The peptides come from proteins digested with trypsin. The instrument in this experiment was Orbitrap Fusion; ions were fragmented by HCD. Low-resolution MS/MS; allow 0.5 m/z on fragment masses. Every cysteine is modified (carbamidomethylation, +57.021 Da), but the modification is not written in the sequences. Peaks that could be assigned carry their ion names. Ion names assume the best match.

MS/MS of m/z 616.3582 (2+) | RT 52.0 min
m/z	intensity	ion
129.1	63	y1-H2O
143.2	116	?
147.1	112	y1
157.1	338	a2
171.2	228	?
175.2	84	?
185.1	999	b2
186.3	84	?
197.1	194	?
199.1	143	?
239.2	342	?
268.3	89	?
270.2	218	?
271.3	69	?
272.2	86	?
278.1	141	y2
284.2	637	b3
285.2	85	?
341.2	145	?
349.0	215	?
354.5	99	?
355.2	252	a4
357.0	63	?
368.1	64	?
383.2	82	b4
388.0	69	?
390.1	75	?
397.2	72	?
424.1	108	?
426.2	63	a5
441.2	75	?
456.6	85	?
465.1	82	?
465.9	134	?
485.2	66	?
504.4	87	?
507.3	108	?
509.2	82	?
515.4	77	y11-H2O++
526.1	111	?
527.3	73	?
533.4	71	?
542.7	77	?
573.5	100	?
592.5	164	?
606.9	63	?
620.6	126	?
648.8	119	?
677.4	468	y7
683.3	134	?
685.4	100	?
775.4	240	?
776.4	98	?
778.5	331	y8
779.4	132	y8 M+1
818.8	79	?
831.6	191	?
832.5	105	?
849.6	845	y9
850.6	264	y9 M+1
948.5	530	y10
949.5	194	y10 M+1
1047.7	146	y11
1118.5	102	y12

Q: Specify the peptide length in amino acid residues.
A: It has 13 residues.

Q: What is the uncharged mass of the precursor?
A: M = (m/z − 1.00728) × 2 = 1230.702 Da.

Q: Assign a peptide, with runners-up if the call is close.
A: IAVVATGGTIAMK
Reliability: 99%
Other contenders: n/a

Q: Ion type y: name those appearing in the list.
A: y1, y2, y7, y8, y9, y10, y11 and y12.